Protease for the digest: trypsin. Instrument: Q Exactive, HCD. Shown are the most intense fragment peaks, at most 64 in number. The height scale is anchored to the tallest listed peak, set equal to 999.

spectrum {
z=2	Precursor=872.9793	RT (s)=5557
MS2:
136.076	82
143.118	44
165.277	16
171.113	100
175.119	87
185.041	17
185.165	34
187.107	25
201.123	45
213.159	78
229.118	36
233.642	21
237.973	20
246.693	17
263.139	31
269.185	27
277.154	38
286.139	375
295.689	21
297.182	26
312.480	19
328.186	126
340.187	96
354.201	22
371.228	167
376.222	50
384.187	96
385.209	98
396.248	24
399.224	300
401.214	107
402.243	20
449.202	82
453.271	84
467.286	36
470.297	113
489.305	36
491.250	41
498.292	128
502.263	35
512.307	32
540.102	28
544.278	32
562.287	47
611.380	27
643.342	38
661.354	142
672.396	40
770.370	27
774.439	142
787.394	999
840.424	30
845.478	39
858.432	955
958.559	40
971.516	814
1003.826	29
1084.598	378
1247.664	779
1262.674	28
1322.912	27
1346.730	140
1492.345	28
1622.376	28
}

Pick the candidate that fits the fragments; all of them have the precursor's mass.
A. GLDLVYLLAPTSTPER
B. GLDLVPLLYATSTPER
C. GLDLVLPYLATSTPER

Final answer: A, GLDLVYLLAPTSTPER.

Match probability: 99%
Fragment matches: immonium Y 136.076 | a_2+ 143.118 | b_2+ 171.113 | y_1+ 175.119 | LV-CO internal 185.165 | LD-CO internal 201.123 | LV internal 213.159 | LD internal 229.118 | VY internal 263.139 | YL internal 277.154 | b_3+ 286.139 | DLV internal 328.186 | a_4+ 371.228 | LVY internal 376.222 | y_3-NH3+ 384.187 | b_4+ 399.224 | y_3+ 401.214 | a_5+ 470.297 | LVYL internal 489.305 | DLVY internal 491.250 | b_5+ 498.292 | y_4+ 502.263 | b_6-H2O+ 643.342 | b_6+ 661.354 | y_7-NH3+ 770.370 | b_7+ 774.439 | y_7+ 787.394 | y_8-H2O+ 840.424 | y_8+ 858.432 | b_9+ 958.559 | y_9+ 971.516 | y_10+ 1084.598 | y_11+ 1247.664 | y_12+ 1346.730